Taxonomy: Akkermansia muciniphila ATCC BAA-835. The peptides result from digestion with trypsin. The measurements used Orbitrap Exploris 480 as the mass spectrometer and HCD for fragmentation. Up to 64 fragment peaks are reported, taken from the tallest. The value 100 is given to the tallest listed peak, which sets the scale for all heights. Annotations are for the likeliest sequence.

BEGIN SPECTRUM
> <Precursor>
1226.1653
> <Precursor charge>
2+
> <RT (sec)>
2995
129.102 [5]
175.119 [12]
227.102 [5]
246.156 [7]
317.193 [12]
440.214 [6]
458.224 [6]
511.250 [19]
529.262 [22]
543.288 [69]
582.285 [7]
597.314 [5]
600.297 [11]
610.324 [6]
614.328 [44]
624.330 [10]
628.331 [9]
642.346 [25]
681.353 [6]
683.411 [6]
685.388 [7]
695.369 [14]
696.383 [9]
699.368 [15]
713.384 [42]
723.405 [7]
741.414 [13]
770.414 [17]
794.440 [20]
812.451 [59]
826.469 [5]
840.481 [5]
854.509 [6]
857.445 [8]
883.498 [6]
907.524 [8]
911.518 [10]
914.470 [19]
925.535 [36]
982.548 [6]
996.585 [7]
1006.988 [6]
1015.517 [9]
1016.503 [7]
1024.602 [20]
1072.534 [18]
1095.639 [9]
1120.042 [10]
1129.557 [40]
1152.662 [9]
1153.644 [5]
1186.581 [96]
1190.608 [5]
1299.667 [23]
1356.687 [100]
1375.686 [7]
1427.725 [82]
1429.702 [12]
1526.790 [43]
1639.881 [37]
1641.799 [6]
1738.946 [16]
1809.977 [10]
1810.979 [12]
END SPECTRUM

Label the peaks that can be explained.
1356.687,y16
1186.581,y14
1427.725,y17
543.288,y5
812.451,b9
614.328,y6
1526.790,y18
713.384,b8
1129.557,y13
1639.881,y19
925.535,b10
642.346,b7
1299.667,y15
529.262,b6
794.440,b9-H2O
1024.602,b11
914.470,y10
511.250,b6-H2O
1072.534,y12
770.414,y8
1738.946,b21
695.369,b8-H2O
1810.979,y21 iso1
317.193,y3
175.119,y1
1809.977,y21
624.330,b7-H2O
1095.639,b12
1015.517,y11
1152.662,b13
907.524,b10-H2O
857.445,y9
246.156,y2
685.388,a8
440.214,b5-H2O
458.224,b5
227.102,PE internal

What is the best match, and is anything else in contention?
* ALEGSALAVLVAGLGGGTGSGVAPEAAR, firm, 99%

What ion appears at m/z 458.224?
The annotation at m/z 458.224 is b5, which stands for the first 5 residues (ALEGS), charge 1+.

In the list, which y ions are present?
y1, y2, y3, y5, y6, y8, y9, y10, y11, y12, y13, y14, y15, y16, y17, y18, y19 and y21.

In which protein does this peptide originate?
Tubulin/FtsZ GTPase (Amuc_0152, B2ULV2), residues 94 to 121.

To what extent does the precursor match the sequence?
Expected m/z 1226.1637; deviation +1.3 ppm.